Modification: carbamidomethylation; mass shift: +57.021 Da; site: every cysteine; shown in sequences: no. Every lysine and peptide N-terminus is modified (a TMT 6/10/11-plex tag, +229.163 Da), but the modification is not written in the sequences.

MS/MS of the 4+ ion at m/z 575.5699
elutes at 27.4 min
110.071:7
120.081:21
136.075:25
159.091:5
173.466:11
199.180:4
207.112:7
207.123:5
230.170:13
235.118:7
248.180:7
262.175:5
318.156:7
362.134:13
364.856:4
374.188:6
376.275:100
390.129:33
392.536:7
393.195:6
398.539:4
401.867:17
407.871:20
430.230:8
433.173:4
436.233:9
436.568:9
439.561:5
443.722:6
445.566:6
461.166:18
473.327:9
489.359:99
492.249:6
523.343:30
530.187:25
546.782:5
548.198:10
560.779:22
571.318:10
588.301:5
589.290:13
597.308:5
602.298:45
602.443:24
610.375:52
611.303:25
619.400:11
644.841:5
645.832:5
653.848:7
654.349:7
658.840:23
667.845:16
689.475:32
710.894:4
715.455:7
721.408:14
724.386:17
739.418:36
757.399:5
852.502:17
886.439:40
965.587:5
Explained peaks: immonium H 110.071; immonium F 120.081; immonium W 159.091; int. PH-CO 207.123; intact tag 230.170; int. PH 235.118; y2²⁺ 262.175; b7³⁺ 374.188; y1 376.275; b8³⁺ 407.871; b5²⁺ 443.722; b9³⁺ 445.566; b6²⁺ 492.249; y2 523.343; b7²⁺ 560.779; b3 571.318; b8-H2O²⁺ 602.298; y3 610.375; b8²⁺ 611.303; b9-H2O²⁺ 658.840; b9²⁺ 667.845; y4-H2O 721.408; b10²⁺ 724.386; y4 739.418; b4 757.399; y5 852.502; b5 886.439; y6 965.587
Peptide: GFHWEPHTIIIESFK - very high
PTMs: only the fixed ones | Molecular formula: C105[13C]8H165N23[15N]2O26 | Calculated mass: 2298.2567 Da | Bond coverage: 12 of 14 | Protein match: AAA+ ATPase domain-containing protein (CTHT_0007730, G0RYS5) | Location: 229-243 | Organism: Chaetomium thermophilum | Precursor neutral mass: 2298.250 Da | Stretches of unproven order: G1-H3

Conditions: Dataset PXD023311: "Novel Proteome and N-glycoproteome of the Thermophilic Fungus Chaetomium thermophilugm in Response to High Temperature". organism=Thermochaetoides thermophila. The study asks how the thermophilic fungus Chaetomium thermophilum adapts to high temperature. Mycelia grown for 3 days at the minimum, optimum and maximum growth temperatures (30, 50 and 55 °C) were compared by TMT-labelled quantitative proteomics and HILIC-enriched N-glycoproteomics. The sample: strain: CGMCC 3.17990; material: mycelium; medium: CCM medium; time: 3 days growth; temperature: 30, 50 and 55 °C mixed in one TMT set; fraction: 15. Cleaved with trypsin. The peptide ions were fragmented by HCD; the mass spectrometer was Q Exactive Plus.